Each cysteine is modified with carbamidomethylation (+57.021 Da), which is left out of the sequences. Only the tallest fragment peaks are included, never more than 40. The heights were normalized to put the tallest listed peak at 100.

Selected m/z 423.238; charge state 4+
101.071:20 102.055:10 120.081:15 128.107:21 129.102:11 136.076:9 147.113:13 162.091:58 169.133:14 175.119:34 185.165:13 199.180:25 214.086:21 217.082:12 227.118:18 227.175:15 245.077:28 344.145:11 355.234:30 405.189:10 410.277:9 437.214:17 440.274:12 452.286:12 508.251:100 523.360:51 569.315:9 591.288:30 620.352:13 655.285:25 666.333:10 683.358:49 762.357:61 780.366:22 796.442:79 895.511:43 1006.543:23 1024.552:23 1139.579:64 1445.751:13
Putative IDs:
1) LLQPVDEVLNEHKR (near certain)
Explained intensity: 49% | Backbone bonds with an ion: 11 of 13 | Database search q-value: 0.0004 | Precursor neutral mass: 1688.923 Da | Residues the ladder does not order: H12-K13
Assigned peaks:
101.071 20 imm Q
102.055 10 imm E
120.081 15 ?
128.107 21 ?
129.102 11 ?
136.076 9 ?
147.113 13 ?
162.091 58 ?
169.133 14 ?
175.119 34 y1
185.165 13 ?
199.180 25 a2
214.086 21 ?
217.082 12 int. DE-CO
227.118 18 ?
227.175 15 b2
245.077 28 int. DE
344.145 11 int. VDE
355.234 30 b3
405.189 10 ?
410.277 9 ?
437.214 17 ?
440.274 12 y3
452.286 12 b4
508.251 100 ?
523.360 51 ?
569.315 9 y4
591.288 30 ?
620.352 13 ?
655.285 25 ?
666.333 10 y5-NH3
683.358 49 y5
762.357 61 ?
780.366 22 ?
796.442 79 y6
895.511 43 y7
1006.543 23 y8-H2O
1024.552 23 y8
1139.579 64 y9
1445.751 13 y12-H2O

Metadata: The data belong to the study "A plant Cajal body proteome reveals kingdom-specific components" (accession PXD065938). organism=Nicotiana benthamiana. Sample conditions: material: leaf nuclear fractions and isolated Cajal bodies; extract: fluorescence-activated sorted nuclei and particles, crosslink reversed; method: label-free, Orbitrap Exploris 480, top20 HCD; pooled peak list. Proteins were digested with trypsin. Processing: isotope clusters collapsed and converted to charge 1; other peaks left as measured.